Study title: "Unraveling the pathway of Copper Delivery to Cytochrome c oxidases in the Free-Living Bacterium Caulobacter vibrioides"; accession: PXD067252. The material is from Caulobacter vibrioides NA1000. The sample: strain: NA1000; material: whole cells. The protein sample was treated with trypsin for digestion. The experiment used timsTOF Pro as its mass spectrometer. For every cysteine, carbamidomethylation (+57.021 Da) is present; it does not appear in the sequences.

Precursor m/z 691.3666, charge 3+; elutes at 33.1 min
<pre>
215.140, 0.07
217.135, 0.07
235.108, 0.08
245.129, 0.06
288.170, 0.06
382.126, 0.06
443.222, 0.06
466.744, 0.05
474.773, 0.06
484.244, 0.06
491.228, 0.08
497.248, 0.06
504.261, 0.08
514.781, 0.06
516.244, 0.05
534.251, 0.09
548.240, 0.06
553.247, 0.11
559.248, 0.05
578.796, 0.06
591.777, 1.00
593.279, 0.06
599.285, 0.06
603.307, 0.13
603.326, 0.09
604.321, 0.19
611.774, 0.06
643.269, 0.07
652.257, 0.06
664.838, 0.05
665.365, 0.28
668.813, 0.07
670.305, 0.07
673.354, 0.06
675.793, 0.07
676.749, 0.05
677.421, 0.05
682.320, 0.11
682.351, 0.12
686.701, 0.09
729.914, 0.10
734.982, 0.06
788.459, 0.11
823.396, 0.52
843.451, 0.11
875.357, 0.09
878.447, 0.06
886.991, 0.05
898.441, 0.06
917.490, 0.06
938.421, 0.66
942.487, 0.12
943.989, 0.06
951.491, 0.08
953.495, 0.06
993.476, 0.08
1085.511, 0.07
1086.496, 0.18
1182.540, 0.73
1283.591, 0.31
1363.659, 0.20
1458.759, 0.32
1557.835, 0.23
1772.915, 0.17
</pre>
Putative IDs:
#1 GLESQVEANRAEISALQTR (prob. 0.90)
Modified residues: none
Bonds covered: 8 of 18
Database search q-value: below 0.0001
From protein: Intermediate filament-like cell shape determinant creS (creS, A0A0H3CD98)
Location: 268-286
Species: Caulobacter vibrioides
Observed mass: 2071.078 Da
Order taken from the database: G1-L2, A8-A11, I13-R19
Fragment ions: 534.251 is b10-17^2, 665.365 is y12^2, 788.459 is y7, 843.451 is y15^2, 878.447 is y16-17^2, 917.490 is y8, 942.487 is y17-18^2, 951.491 is y17^2, 1458.759 is y13, 1557.835 is y14, 1772.915 is y16
Another precursor seems to contribute: PTPFDGYEVEAR [z=2] - 603.307 is y5, 823.396 is y7, 938.421 is y8, 1182.540 is y10, 1283.591 is y11